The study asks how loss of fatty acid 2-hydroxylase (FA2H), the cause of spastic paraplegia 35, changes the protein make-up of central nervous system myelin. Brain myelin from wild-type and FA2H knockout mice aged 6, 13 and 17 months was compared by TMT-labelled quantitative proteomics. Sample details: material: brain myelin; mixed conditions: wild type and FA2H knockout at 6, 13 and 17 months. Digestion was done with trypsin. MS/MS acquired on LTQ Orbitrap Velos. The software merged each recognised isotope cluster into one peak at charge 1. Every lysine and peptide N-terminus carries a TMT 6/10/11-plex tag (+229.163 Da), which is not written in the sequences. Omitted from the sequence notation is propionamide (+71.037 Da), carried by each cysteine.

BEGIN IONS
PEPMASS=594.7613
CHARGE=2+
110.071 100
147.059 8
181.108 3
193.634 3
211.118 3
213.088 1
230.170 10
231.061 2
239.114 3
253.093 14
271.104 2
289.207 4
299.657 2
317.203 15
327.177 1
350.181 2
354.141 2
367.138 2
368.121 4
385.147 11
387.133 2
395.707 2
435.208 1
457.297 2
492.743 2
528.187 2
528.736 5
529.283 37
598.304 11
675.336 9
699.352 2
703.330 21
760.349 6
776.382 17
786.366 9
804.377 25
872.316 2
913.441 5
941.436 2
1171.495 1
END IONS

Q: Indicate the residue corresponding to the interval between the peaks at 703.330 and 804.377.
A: The residue mass of threonine (T) is 101.048, which matches the gap of 101.047.

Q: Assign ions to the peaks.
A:
y3 +HDN	385.147
y7	872.316
b1 +S	317.203
b3 +PD	529.283
b4 +C	703.330
b5 +T	804.377
b6 +H	941.436
b7++ +D	528.736
y2-NH3	231.061
y3-H2O	367.138
y3-NH3	368.121
b5-H2O	786.366
a1	289.207
a4	675.336
a5	776.382
a6	913.441
internal-TH-CO	211.118
internal-PD	213.088
internal-TH	239.114
internal-HD	253.093
internal-THD	354.141
internal-PDC	387.133
internal-DCTH	528.187
H immonium	110.071
tag ion	230.170

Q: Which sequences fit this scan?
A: SPDCTHDN [99%]

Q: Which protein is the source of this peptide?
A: Sodium/potassium-transporting ATPase subunit alpha-3 (Atp1a3, Q6PIC6), residues 218 to 225.